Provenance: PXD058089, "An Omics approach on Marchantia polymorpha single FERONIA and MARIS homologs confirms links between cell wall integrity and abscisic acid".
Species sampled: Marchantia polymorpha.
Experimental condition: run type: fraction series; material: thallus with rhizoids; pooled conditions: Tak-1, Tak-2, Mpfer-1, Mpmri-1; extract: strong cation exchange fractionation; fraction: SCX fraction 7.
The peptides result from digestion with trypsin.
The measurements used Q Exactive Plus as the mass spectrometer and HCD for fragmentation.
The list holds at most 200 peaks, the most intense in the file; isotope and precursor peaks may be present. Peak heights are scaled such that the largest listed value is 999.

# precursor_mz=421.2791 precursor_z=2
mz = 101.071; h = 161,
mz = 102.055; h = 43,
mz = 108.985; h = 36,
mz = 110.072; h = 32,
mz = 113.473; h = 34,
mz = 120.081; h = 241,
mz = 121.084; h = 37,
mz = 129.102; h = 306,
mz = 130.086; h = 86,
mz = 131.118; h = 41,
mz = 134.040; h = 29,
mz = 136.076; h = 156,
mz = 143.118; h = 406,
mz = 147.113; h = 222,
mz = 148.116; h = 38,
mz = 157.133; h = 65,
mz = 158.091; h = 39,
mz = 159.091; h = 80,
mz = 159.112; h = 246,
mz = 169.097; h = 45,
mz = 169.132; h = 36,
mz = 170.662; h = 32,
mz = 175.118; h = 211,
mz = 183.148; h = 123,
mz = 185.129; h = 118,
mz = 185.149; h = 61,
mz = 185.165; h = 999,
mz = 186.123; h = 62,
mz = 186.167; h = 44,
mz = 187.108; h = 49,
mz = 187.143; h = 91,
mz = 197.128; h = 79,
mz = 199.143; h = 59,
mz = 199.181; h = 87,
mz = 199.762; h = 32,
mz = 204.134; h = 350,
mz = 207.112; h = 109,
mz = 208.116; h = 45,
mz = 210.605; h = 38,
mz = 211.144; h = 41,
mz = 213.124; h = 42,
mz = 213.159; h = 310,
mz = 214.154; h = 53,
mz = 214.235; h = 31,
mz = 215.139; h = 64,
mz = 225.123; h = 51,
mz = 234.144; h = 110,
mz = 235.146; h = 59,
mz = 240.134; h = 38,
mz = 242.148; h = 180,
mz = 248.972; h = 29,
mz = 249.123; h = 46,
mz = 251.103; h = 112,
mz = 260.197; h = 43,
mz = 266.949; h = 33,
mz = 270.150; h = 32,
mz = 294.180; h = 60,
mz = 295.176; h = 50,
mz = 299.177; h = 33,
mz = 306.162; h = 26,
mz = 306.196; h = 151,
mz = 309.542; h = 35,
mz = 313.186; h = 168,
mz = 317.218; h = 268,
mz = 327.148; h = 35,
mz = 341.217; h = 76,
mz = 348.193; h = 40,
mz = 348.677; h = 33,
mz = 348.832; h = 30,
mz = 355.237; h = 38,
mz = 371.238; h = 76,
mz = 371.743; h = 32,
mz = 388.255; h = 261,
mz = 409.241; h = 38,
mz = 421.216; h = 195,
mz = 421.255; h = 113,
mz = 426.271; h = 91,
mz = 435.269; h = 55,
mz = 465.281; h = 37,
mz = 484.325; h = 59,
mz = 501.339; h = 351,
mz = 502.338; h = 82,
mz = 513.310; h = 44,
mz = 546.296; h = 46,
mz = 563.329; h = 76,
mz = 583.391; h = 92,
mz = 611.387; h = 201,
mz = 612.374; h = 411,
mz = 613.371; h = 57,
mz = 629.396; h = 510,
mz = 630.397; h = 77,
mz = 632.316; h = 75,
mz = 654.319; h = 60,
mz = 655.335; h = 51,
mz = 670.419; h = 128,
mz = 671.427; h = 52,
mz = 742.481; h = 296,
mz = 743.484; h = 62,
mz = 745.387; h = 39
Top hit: VLQIALGK
Estimated probability: 99%
Not ruled out: none found
Mods: none
Chemical formula: C39H72N10O10
Matched intensity: 52%
Taxon: Marchantia polymorpha
Order not fixed by the main ion series: none
Marked peaks: 101.071 Q immonium, 129.102 y1-H2O, 130.086 y1-NH3, 147.113 y1, 148.116 y1 isotope, 157.133 internal IA-CO, 185.129 internal IA, 185.165 a2, 186.123 y2-H2O, 186.167 a2 isotope, 187.108 y2-NH3, 204.134 y2, 213.159 b2, 214.154 internal LQ-CO, 242.148 internal LQ, 313.186 internal QIA, 317.218 y3, 341.217 b3, 388.255 y4, 426.271 internal LQIA, 501.339 y5, 502.338 y5 isotope, 612.374 y6-NH3, 629.396 y6, 630.397 y6 isotope, 742.481 y7, 743.484 y7 isotope